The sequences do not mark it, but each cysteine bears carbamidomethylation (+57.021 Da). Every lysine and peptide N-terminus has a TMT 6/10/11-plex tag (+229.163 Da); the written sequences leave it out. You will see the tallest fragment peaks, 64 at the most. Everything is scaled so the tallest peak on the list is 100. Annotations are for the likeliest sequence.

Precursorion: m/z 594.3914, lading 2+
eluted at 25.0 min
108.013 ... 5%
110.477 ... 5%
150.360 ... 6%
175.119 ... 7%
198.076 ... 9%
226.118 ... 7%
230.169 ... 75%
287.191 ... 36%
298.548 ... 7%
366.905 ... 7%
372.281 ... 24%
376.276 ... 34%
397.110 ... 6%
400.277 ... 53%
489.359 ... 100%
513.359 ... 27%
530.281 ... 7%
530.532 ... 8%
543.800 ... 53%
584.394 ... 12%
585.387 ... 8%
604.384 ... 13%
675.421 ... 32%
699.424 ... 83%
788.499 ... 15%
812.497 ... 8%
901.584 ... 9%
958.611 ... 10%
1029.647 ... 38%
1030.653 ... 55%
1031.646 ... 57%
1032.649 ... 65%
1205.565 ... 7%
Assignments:
ion	m/z
y1	376.276
y2	489.359
y3	604.384
y4	675.421
y5	788.499
y6	901.584
b1	287.191
b2	400.277
b3	513.359
b4	584.394
b5	699.424
b6	812.497
a2	372.281
parent-H2O 2+	585.387
cleaved tag	230.169
Likeliest peptide: GILADLK (high)
Theoretical neutral mass: 1186.7691 Da | Mass error: -0.7 ppm | Explained intensity: 60% | Organism: Qipengyuania flava | Precursor neutral mass: 1186.768 Da

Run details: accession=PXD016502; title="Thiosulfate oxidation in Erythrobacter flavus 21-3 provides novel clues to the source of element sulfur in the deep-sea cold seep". The analysed material came from Qipengyuania flava. The sample: strain: 21-3; genome: CP032228; material: cells; genotype: wild type; medium: 2216E marine broth in artificial seawater. The sample was digested using trypsin. Mass spectrometer Q Exactive Plus, fragmentation HCD.